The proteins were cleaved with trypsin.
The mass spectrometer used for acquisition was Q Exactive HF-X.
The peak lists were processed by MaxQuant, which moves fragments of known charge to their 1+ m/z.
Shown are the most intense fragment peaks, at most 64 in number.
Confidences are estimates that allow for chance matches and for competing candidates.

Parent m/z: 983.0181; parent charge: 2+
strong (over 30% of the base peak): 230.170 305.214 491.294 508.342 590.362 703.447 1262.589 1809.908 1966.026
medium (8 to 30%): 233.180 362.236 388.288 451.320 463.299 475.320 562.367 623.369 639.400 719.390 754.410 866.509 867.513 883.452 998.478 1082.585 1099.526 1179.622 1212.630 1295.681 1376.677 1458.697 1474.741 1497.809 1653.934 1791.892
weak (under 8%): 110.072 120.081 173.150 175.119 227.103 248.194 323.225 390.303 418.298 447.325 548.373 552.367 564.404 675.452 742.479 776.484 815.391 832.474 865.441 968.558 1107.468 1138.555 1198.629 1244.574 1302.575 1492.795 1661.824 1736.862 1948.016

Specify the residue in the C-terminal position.
K, that is, lysine.

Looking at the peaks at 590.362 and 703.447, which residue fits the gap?
Peak-to-peak difference 113.085; matches leucine or isoleucine (L/I), residue mass 113.084.

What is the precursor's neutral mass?
1964.022 Da, obtained as 2 × (m/z − 1.00728).

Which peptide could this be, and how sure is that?
[TMTpro]-WVIYTDEMN[Deamidated]GK[TMTpro] 99%

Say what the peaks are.
491.294 b1
590.362 b2
508.342 y2
703.447 b3
305.214 cleaved tag
1262.589 y8
451.320 y1
463.299 a1
1099.526 y7
883.452 y5
1082.585 b6
1474.741 y10
623.369 y3
998.478 y6
754.410 y4
562.367 a2
866.509 b4
865.441 y5-H2O
675.452 a3
1244.574 y8-H2O

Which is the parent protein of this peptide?
NADH dehydrogenase [ubiquinone] 1 alpha subcomplex subunit 12 (NDUFA12, A0A9F5MPC8), residues 62 to 72.

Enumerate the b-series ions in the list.
b1, b2, b3, b4 and b6.

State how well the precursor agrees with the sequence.
Theoretical m/z 983.0178; mass error +0.3 ppm.